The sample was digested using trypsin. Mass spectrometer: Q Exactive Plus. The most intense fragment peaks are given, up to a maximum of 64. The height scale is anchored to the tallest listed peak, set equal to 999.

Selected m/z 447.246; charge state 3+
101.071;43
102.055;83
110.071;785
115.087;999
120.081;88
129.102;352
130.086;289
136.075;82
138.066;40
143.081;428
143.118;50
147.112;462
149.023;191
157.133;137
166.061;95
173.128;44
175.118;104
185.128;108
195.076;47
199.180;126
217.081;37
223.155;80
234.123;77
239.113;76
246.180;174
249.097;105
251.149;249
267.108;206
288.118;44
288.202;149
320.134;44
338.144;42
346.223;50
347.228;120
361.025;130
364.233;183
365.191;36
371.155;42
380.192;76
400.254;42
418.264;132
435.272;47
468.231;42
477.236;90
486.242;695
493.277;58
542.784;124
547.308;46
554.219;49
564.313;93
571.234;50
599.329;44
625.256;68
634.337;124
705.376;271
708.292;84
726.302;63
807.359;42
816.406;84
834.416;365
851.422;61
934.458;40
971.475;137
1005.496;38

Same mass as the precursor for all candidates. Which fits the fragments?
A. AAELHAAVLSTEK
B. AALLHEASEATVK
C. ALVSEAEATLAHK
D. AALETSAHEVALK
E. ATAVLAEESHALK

Candidate B, AALLHEASEATVK.

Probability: 99%
Peak identities:
102.055,imm(E)
110.071,imm(H)
115.087,a2
129.102,y1-H2O
130.086,y1-NH3
143.081,b2
147.112,y1
157.133,AL-CO internal
185.128,AL internal
217.081,SE internal
223.155,LH-CO internal
239.113,HE-CO internal
246.180,y2
249.097,HE-H2O internal
251.149,LH internal
267.108,HE internal
288.118,EAS internal
320.134,HEA-H2O internal
338.144,HEA internal
347.228,y3
364.233,LLH internal
380.192,LHE internal
400.254,y4-H2O
418.264,y4
435.272,ALLH internal
477.236,y9-H2O²⁺
486.242,y9²⁺
493.277,LLHE internal
542.784,y10²⁺
547.308,y5
599.329,y11²⁺
634.337,y6
705.376,y7
816.406,y8-H2O
834.416,y8
971.475,y9